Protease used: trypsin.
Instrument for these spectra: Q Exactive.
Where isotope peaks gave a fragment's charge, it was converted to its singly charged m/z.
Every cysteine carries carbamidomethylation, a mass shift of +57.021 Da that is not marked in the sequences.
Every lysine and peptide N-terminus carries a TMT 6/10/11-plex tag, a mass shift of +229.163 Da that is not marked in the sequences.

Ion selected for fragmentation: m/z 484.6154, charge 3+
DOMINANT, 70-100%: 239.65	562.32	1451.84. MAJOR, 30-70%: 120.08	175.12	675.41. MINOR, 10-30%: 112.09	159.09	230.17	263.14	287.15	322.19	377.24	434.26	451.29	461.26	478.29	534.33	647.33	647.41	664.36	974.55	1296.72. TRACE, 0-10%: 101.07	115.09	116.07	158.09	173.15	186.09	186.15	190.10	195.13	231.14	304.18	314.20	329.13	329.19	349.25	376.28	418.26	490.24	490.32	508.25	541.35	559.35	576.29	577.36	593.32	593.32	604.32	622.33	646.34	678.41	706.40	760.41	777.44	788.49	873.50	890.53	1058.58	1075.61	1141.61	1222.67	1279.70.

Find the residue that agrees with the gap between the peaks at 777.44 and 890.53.
The gap comes to 113.09. The residue that fits is leucine or isoleucine (L/I), residue mass 113.08.

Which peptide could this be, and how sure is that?
FGQLLADFRR
Conf.: 0.99

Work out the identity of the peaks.
175.12 -> y1; 478.29 -> y3; 239.65 -> y3++; 593.32 -> y4; 664.36 -> y5; 777.44 -> y6; 890.53 -> y7; 1075.61 -> y9; 377.24 -> b1; 434.26 -> b2; 562.32 -> b3; 675.41 -> b4; 788.49 -> b5; 974.55 -> b7; 158.09 -> y1-NH3; 314.20 -> y2-NH3; 461.26 -> y3-NH3; 231.14 -> y3-NH3++; 576.29 -> y4-NH3; 646.34 -> y5-H2O; 647.33 -> y5-NH3; 760.41 -> y6-NH3; 873.50 -> y7-NH3; 1058.58 -> y9-NH3; 349.25 -> a1; 534.33 -> a3; 647.41 -> a4; 1451.84 -> parent; 186.09 -> int. GQ; 304.18 -> int. FR; 490.24 -> int. ADFR; 101.07 -> imm(Q); 112.09 -> imm(R-NH3); 120.08 -> imm(F); 230.17 -> cleaved tag